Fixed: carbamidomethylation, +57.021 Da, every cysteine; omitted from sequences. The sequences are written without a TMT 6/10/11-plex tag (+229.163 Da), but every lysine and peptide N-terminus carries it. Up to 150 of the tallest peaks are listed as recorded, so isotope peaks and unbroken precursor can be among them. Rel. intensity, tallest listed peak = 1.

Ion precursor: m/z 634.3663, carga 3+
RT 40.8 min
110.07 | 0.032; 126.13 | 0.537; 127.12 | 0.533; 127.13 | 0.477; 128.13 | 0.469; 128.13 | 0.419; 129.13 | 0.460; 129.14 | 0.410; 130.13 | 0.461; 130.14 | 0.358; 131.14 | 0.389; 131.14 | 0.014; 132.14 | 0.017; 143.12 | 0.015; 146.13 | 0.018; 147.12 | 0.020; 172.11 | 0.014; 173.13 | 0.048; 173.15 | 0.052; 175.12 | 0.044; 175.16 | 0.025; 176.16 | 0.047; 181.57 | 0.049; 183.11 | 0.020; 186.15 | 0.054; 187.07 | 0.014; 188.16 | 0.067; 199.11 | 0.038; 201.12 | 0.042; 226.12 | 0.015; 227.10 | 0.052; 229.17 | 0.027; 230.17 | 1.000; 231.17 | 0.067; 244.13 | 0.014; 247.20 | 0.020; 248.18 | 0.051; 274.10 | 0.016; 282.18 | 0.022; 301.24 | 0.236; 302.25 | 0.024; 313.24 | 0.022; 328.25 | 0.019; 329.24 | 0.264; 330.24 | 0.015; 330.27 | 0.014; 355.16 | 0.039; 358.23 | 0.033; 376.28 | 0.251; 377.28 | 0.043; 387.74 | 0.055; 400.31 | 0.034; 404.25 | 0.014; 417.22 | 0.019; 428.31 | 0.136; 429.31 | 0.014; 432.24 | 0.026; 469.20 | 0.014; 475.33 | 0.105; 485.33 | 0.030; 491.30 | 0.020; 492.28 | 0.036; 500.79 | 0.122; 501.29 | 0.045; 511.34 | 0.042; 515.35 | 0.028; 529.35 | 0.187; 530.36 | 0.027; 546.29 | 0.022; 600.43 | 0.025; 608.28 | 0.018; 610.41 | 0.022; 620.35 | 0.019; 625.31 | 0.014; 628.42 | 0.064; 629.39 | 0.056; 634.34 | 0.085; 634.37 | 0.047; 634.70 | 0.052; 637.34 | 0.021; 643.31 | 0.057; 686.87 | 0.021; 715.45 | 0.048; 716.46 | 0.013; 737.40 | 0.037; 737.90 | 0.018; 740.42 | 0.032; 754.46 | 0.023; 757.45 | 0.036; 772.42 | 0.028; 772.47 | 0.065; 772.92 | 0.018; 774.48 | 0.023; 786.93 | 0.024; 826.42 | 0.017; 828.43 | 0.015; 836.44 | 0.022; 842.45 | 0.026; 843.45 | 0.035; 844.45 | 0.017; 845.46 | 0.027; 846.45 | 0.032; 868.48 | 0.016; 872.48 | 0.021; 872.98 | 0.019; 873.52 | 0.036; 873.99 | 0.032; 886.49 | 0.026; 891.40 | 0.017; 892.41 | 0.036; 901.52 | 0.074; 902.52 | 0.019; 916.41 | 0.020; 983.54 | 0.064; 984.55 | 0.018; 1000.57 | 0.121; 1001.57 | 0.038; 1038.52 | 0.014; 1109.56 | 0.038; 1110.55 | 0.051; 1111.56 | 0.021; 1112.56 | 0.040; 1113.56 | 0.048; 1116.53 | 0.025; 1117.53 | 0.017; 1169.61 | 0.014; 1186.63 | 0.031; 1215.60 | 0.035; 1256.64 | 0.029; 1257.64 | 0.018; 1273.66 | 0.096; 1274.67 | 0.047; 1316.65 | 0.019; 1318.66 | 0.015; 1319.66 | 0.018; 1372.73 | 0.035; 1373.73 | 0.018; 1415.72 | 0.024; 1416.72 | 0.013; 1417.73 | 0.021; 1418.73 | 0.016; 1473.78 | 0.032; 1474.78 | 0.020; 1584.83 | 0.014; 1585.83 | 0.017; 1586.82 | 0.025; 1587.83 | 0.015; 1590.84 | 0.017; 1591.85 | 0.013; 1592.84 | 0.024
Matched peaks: 376.28 y_1 +K, 774.48 y_4 +QNR, 387.74 y_4^2, 1000.57 y_6 +PE, 500.79 y_6^2, 1186.63 y_8 +GE, 1273.66 y_9 +S, 637.34 y_9^2, 1372.73 y_10 +V, 686.87 y_10^2, 1473.78 y_11 +T, 737.40 y_11^2, 786.93 y_12^2 +V, 329.24 b_1 +V, 428.31 b_2 +V, 529.35 b_3 +T, 628.42 b_4 +V, 715.45 b_5 +S, 772.47 b_6 +G, 901.52 b_7 +E, 515.35 y_2-17, 629.39 y_3-17, 757.45 y_4-17, 886.49 y_5-17, 983.54 y_6-17, 492.28 y_6-17^2, 1169.61 y_8-17, 1256.64 y_9-17, 511.34 b_3-18, 610.41 b_4-18, 754.46 b_6-18, 301.24 a_1, 400.31 a_2, 600.43 a_4, 873.52 a_7, 634.37 parent^3, 173.13 int VT-28, 183.11 int VT-18, 187.07 int GE, 199.11 int EP-28, 201.12 int VT, 226.12 int VSG-18, 227.10 int EP, 244.13 int VSG, 274.10 int SGE, 355.16 int PEQ, 469.20 int PEQN, 625.31 int PEQNR, 230.17 whole tag, 126.13 reporter ion, 127.12 reporter ion, 127.13 reporter ion, 128.13 reporter ion, 128.13 reporter ion, 129.13 reporter ion, 129.14 reporter ion, 130.13 reporter ion, 130.14 reporter ion, 131.14 reporter ion, 131.14 reporter ion, 132.14 reporter ion 13C, 231.17 whole tag 13C, 302.25 a_1 13C, 330.24 b_1 13C, 377.28 y_1 13C, 429.31 b_2 13C, 501.29 y_6^2 13C, 530.36 b_3 13C, 634.70 parent^3 13C, 716.46 b_5 13C, 737.90 y_11^2 13C, 902.52 b_7 13C, 984.55 y_6-17 13C, 1001.57 y_6 13C, 1257.64 y_9-17 13C, 1274.67 y_9 13C, 1373.73 y_10 13C, 1474.78 y_11 13C
Candidate: VVTVSGEPEQNRK - firm
Modified residues: only the fixed ones | Formula: C76[13C]8H143N21[15N]2O26 | Bond coverage: 9 of 12 | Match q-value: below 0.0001 | Organism: Mus musculus | Observed mass: 1900.077 Da

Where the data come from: This one is from Mus musculus. Recorded for this sample: strain: C57BL/6J background; material: hippocampus; time: postnatal day 20; extract: total proteome (phospho-enrichment flow-through), high-pH reversed-phase fraction; tmt mix: 5 control and 5 Ndr1/2 double knockout hippocampi; fraction: high-pH fraction 4. The digesting enzyme was trypsin. These are HCD spectra acquired on Orbitrap Eclipse.